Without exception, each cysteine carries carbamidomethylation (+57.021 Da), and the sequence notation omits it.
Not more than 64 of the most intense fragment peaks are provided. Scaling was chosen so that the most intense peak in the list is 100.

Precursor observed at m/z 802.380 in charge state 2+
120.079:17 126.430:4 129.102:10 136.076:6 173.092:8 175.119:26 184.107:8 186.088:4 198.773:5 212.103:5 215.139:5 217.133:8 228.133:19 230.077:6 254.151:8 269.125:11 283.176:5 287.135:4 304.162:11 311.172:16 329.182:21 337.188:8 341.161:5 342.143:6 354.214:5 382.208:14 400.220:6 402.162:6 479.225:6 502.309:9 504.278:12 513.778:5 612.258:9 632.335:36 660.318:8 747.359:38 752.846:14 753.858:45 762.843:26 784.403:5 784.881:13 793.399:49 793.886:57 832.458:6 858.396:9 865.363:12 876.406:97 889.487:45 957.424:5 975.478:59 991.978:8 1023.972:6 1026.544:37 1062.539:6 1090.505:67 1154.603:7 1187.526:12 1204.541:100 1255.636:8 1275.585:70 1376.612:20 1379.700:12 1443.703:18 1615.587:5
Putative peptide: GGLTANDVEDQTVER - 0.99
PTMs: none
Calculated mass: 1602.7485 Da
Cleavages seen: 11 of 14
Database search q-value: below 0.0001
Neutral mass: 1602.745 Da
Order taken from the database: G1-L3, T12-V13
Peak labels: 175.119 (y1), 304.162 (y2), 504.278 (y4), 632.335 (y5), 747.359 (y6), 876.406 (y7), 975.478 (y8), 1090.505 (y9), 1204.541 (y10), 1275.585 (y11), 1376.612 (y12), 228.133 (b3), 329.182 (b4), 400.220 (b5), 287.135 (y2-17), 858.396 (y7-18), 1187.526 (y10-17), 311.172 (b4-18), 382.208 (b5-18), 612.258 (b7-17), 173.092 (internal TA), 186.088 (internal AN), 215.139 (internal LT), 230.077 (internal ND), 402.162 (internal TAND)

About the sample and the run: In terms of species, the sample is from Sordaria macrospora. The sample: strain: R19027 (wild type); genotype: wild type; genome: PRJNA391581; material: mycelium; time: 7 days; medium: BMM liquid medium; method: trypsin digestion, pH 8. Peptides were produced with trypsin as the protease.